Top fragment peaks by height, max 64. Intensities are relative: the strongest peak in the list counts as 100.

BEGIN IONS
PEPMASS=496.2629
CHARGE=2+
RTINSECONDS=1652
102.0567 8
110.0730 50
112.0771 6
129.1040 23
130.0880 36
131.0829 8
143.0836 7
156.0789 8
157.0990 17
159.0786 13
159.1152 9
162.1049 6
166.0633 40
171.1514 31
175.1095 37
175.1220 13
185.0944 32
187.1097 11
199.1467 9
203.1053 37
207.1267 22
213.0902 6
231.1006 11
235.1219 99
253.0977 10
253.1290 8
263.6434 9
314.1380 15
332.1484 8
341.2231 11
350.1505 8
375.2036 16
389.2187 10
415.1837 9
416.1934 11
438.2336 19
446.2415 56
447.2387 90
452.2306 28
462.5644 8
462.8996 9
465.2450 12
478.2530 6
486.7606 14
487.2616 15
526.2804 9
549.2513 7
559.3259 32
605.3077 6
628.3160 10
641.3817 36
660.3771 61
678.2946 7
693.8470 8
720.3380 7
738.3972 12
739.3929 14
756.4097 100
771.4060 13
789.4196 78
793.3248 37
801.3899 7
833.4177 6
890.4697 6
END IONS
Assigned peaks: 175.1220 is y1 +R, 375.2036 is y3 +AE, 446.2415 is y4 +A, 559.3259 is y5 +I, 660.3771 is y6 +T, 789.4196 is y7 +E, 890.4697 is y8 +T, 203.1053 is b2 +TT, 332.1484 is b3 +E, 771.4060 is y7-H2O, 185.0944 is b2-H2O, 314.1380 is b3-H2O, 415.1837 is b4-H2O, 175.1095 is a2, 487.2616 is parent-H2O^2+, 102.0567 is immonium E
Peptide: TTETIAAER
Estimated probability: 99%
Next best: -
Monoisotopic mass: 990.4982 Da
Matched intensity: 32%
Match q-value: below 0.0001
Observed mass: 990.511 Da
Order not fixed by the main ion series: A7-E8

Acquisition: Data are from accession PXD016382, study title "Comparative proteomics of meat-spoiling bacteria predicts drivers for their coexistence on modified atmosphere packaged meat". Sample details: material: bacterial cells; medium: meat simulation medium; time: exponential growth phase. Protease used: trypsin. MS2 spectra: HCD, acquired on Q Exactive HF-X.